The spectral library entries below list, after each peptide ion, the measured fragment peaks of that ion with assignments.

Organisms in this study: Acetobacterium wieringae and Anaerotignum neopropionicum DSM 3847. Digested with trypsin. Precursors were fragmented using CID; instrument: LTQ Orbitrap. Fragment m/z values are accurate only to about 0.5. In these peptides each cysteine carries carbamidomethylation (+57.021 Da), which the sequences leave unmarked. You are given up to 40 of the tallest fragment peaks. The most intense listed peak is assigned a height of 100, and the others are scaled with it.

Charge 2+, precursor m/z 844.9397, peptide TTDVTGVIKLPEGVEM
279.04 <11> [y2]
512.10 <12>
557.37 <13> [b6-H2O]
638.48 <23>
656.32 <46> [b7-H2O or b13++]
658.31 <13>
661.37 <89> [y6]
672.60 <16>
674.25 <20> [b7]
675.72 <17>
706.09 <14> [b14++]
738.05 <23>
749.79 <11>
751.49 <19>
753.71 <26>
759.44 <19> [a8]
761.41 <33>
769.36 <17> [b8-H2O]
770.53 <20> [b15++]
774.49 <35> [y7]
787.39 <12> [b8]
803.60 <12>
826.51 <32>
827.44 <30>
835.49 <42> [prec-H2O++]
893.43 <12>
902.37 <93> [y8]
954.47 <11>
1012.55 <56>
1013.49 <24>
1015.55 <100> [y9]
1028.65 <92> [b10]
1040.54 <14>
1096.56 <11> [y10-H2O]
1113.46 <28>
1114.51 <19>
1169.64 <11>
1272.80 <33> [y12]
1371.11 <12>
1410.38 <32>
Estimated confidence: 0.99

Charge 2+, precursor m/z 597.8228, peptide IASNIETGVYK
184.95 <4>
310.27 <11> [y2]
385.87 <4>
454.16 <6>
464.15 <2>
466.31 <5> [y4]
481.20 <3> [b5-H2O]
482.19 <9> [b5-NH3]
497.01 <14> [y9-H2O++]
499.24 <10> [b5]
505.72 <7> [y9++]
522.42 <2>
532.20 <3>
567.30 <16> [y5]
577.13 <6>
579.61 <5>
580.37 <6>
588.30 <10>
588.93 <100> [prec-H2O++]
611.05 <3>
659.11 <3>
678.25 <4> [y6-H2O]
696.38 <55> [y6]
747.52 <3>
759.28 <2>
782.86 <7>
809.41 <11> [y7]
862.53 <4>
863.48 <5>
864.57 <2>
867.45 <4> [b9-H2O]
868.57 <4>
885.50 <6> [b9]
923.47 <7> [y8]
961.76 <3>
962.41 <7>
963.47 <3>
1010.48 <50> [y9]
1048.44 <4> [b10]
1081.60 <8> [y10]
Estimated confidence: 0.99

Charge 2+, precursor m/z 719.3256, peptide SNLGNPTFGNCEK
315.07 <3> [b3]
424.13 <7>
436.23 <2> [y3]
441.23 <3>
451.03 <3>
452.18 <9>
460.34 <8>
468.22 <6> [b5-H2O]
469.29 <10> [b5-NH3]
486.27 <10> [b5]
550.22 <3> [y4]
589.50 <5>
590.49 <4>
605.16 <15>
606.15 <3>
607.30 <17> [y5]
618.87 <14> [y11++]
666.77 <2>
684.47 <3> [b7]
687.66 <3>
699.47 <3>
700.52 <17>
701.51 <13>
702.23 <9>
704.16 <3>
706.52 <2>
709.56 <6>
710.53 <14> [prec-H2O++]
754.36 <13> [y6]
796.24 <4>
813.42 <3> [b8-H2O]
814.51 <4> [b8-NH3]
831.35 <3> [b8]
855.34 <4> [y7]
934.44 <8> [y8-H2O]
935.51 <3>
952.36 <100> [y8]
1066.29 <10> [y9]
1123.44 <25> [y10]
1291.29 <3>
Estimated confidence: 0.99